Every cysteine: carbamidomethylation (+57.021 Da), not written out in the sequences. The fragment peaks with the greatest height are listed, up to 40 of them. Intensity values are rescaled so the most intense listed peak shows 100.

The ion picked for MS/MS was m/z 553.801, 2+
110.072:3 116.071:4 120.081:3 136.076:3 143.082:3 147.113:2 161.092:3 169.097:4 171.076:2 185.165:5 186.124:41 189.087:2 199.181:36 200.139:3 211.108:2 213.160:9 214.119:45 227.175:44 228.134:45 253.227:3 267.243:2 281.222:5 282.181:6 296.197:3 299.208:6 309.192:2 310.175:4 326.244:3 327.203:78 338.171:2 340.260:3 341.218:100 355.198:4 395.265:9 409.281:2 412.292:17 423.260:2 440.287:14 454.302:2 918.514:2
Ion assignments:
147.11 → y1 +K
918.51 → y8
189.09 → b2 +ST
171.08 → b2-H2O
161.09 → a2
Best match: STSSLEELLK, probability 0.40
Neutral mass: 1105.587 Da

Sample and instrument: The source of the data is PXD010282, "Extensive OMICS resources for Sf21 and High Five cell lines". The study covers Spodoptera frugiperda and Trichoplusia ni. The sample was digested using trypsin. Processing: isotope clusters collapsed and converted to charge 1; other peaks left as measured.